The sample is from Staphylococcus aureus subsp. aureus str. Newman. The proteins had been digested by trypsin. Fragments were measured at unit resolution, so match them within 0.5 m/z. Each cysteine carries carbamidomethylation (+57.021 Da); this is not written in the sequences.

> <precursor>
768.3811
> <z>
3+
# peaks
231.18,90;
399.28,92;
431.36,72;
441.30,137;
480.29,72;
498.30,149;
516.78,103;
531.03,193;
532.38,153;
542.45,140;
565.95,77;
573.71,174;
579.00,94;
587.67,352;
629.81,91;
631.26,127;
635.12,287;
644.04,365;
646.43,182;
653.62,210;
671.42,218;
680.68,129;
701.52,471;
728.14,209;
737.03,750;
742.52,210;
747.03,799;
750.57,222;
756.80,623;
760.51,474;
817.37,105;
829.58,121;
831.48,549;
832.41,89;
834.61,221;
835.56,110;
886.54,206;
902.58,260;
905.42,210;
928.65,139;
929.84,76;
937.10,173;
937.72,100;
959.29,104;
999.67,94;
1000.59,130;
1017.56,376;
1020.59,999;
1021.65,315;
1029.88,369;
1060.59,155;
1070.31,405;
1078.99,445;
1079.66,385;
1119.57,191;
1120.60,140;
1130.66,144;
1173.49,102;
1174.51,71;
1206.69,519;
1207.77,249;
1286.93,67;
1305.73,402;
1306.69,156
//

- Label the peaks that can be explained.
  {"431.36": "y5", "532.38": "y6 +T", "646.43": "y7 +N", "760.51": "y8 +N", "831.48": "y9 +A", "902.58": "y10 +A", "1017.56": "y11 +D", "1130.66": "y12 +L", "565.95": "y12²⁺", "817.37": "b7", "1060.59": "b9 +NE", "531.03": "b9²⁺", "1173.49": "b10 +I", "587.67": "b10²⁺", "1286.93": "b11 +L", "644.04": "b11²⁺", "701.52": "b12²⁺ +D", "737.03": "b13²⁺ +A", "829.58": "b15²⁺ +AN", "886.54": "b16²⁺ +N", "937.10": "b17²⁺ +T", "1029.88": "b20²⁺ +GGA", "1078.99": "b21²⁺ +V", "742.52": "y8-H2O", "1000.59": "y11-NH3", "635.12": "b11-H2O²⁺", "728.14": "b13-H2O²⁺", "1020.59": "b20-H2O²⁺", "1070.31": "b21-H2O²⁺", "832.41": "y9 M+1", "1174.51": "b10 M+1"}

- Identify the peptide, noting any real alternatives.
  1. TMEDRLANEILDAANNTGGAVK: very strong, 99%

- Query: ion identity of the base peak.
  The ion observed at m/z 1020.59 is b20-H2O²⁺. It represents the first 20 residues (TMEDRLANEILDAANNTGGA), charge 2+ after loss of water.

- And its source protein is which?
  Small ribosomal subunit protein uS7 (rpsG, A6QEJ8), residues 115 to 136.

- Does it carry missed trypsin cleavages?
  Cleavage did not occur after R5; the total is 1.